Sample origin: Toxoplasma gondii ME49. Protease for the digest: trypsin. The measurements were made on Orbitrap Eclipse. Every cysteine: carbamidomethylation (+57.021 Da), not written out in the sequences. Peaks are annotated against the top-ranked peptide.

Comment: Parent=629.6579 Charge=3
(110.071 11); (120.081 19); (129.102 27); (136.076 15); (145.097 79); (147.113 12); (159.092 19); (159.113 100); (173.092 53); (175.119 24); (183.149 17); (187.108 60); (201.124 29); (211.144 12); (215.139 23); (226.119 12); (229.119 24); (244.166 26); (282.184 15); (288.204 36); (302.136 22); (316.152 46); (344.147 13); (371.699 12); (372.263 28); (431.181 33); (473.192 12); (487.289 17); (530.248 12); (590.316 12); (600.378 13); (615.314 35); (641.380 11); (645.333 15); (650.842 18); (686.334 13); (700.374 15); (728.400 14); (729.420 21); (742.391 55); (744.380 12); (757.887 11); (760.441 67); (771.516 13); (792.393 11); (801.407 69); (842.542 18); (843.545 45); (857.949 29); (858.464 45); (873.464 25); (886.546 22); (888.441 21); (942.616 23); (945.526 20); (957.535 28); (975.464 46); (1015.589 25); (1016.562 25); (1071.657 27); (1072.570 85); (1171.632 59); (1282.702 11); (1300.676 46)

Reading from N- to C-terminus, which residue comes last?
Lysine [K].

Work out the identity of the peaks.
147.113	y1
244.166	y2
372.263	y3
487.289	y4
600.378	y5
729.420	y6
858.464	y7
957.535	y8
1072.570	y9
1171.632	y10
1300.676	y11
650.842	y11++
700.374	y12++
757.887	y13++
801.407	y14++
857.949	y15++
173.092	b2
129.102	y1-H2O
792.393	y14-H2O++
145.097	a2
302.136	internal-SDV
316.152	internal-ISD
344.147	internal-DVE
431.181	internal-SDVE
473.192	internal-DVEE

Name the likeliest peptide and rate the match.
TAISDVEVDVEEIDKPK (prob. 99%)

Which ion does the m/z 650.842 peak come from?
The annotation at m/z 650.842 is y11++, which stands for the last 11 residues (EVDVEEIDKPK), charge 2+.

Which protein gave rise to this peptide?
valine--tRNA ligase (TGME49_253290, S8FAP5), residues 269 to 285.